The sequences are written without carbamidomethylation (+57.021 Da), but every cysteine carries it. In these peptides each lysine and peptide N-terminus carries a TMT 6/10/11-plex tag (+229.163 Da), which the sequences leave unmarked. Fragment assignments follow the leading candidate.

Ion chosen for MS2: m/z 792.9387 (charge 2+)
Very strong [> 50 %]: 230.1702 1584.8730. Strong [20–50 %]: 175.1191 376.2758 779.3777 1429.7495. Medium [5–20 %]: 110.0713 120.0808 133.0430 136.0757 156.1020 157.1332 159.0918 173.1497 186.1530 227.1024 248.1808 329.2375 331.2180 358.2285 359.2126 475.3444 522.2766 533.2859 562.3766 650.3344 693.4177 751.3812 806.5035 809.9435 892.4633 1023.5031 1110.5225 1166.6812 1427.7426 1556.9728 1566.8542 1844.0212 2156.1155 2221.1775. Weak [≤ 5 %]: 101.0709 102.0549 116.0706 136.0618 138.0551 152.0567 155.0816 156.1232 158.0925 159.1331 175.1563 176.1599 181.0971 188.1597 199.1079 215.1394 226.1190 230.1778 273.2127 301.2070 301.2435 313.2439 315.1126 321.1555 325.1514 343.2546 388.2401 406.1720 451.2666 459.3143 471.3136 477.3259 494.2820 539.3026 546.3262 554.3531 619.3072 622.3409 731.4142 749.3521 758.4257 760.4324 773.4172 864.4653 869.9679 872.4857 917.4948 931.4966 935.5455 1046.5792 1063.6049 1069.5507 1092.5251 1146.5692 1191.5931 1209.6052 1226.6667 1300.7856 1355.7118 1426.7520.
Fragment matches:
y1 +K: 376.2758
y2 +V: 475.3444
y3 +S: 562.3766
y4 +M: 693.4177
y5 +L: 806.5035
y6 +E: 935.5455
y7 +Q: 1063.6049
y8 +Y: 1226.6667
b1 +E: 359.2126
b2 +Y: 522.2766
b3 +Q: 650.3344
b4 +E: 779.3777
b5 +L: 892.4633
b6 +M: 1023.5031
b8 +SV: 1209.6052
y7-NH3: 1046.5792
b7-H2O: 1092.5251
b8-H2O: 1191.5931
a1: 331.2180
a2: 494.2820
a3: 622.3409
a4: 751.3812
a5: 864.4653
prec: 1584.8730
imm Q: 101.0709
imm E: 102.0549
imm Y: 136.0757
whole tag: 230.1702
Best match: EYQELMSVK (confident)
PTMs: only the fixed ones
Formula: C65[13C]8H119N13[15N]2O21S
Calculated monoisotopic mass: 1583.8635 Da
Error: -0.4 ppm
Matched intensity: 52%
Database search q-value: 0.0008
Observed mass: 1583.863 Da
Residues the ladder does not order: none

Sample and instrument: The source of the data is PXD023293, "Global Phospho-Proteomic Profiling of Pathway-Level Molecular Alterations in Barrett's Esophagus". Sample: Homo sapiens. Sample conditions: material: esophageal biopsy; multiplexed: Barrett's esophagus, paired adjacent normal and non-Barrett's control biopsies. The proteins had been digested by trypsin. Spectra were acquired on Q Exactive HF-X. Charge deconvolution was applied to those fragments whose charge was readable.